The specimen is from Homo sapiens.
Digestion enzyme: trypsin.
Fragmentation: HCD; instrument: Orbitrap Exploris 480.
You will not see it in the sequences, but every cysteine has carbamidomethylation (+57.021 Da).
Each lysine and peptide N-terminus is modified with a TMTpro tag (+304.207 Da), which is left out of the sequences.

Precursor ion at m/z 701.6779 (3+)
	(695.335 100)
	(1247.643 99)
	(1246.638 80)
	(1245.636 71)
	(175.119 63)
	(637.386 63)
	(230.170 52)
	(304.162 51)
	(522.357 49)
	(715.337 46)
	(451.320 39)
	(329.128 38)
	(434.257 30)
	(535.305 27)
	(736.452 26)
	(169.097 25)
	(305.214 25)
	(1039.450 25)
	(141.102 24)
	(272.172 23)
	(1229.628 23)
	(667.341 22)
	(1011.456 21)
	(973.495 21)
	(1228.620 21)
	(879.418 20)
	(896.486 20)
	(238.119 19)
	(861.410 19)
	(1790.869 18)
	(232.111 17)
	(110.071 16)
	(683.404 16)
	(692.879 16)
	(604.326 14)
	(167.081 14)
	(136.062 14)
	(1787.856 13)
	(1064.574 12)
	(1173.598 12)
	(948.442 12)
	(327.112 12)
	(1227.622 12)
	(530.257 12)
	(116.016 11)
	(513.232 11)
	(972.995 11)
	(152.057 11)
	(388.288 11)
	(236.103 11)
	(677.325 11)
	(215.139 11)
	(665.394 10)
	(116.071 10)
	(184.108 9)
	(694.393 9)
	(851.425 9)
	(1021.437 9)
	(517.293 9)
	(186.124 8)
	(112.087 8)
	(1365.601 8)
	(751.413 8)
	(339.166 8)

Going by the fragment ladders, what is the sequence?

With m/z 701.6779 and charge 3+, the precursor has a neutral mass of 2102.012 Da.

y series, reading in from the C-terminus, initial value water plus a proton (19.018):
y1 451.320: +432.302 = K(+304.21)
y2 522.357: +71.037 = A
y3 637.386: +115.029 = D
y4 736.452: +99.066 = V
y5 896.486: +160.034 = C(+57.02)
y7 1064.574: +168.088 = possibly A + P (order not shown)
Step from the final y ion to the whole peptide (MH+): 1038.45 = a gap (residues unknown)

The b series goes from the N-terminus, and its starting value is a proton (1.007):
b1 434.257: +433.250 = E with the terminal +304.21
b2 535.305: +101.048 = T
b3 695.335: +160.030 = C(+57.02)
b5 879.418: +184.083 = possibly P + S (order not shown)
b6 1039.450: +160.032 = C(+57.02)

So far the sequence reads ETC<gap 184.083>C<gap 168.088>CVDAK, with masses in place of the unread parts.

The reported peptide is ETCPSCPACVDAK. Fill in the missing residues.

PS accounts for the 184.083 gap (calc. 184.085).
PA accounts for the 168.088 gap (calc. 168.090).
Peptide mass: 2102.009 Da (calculated).

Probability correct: 0.99
Fragment assignments:
mz,ion
451.320,y1
522.357,y2
637.386,y3
736.452,y4
896.486,y5
1064.574,y7
434.257,b1
535.305,b2
695.335,b3
879.418,b5
1039.450,b6
517.293,b2-H2O
677.325,b3-H2O
861.410,b5-H2O
1021.437,b6-H2O
667.341,a3
851.425,a5
1011.456,a6
329.128,internal-CPA
305.214,cleaved tag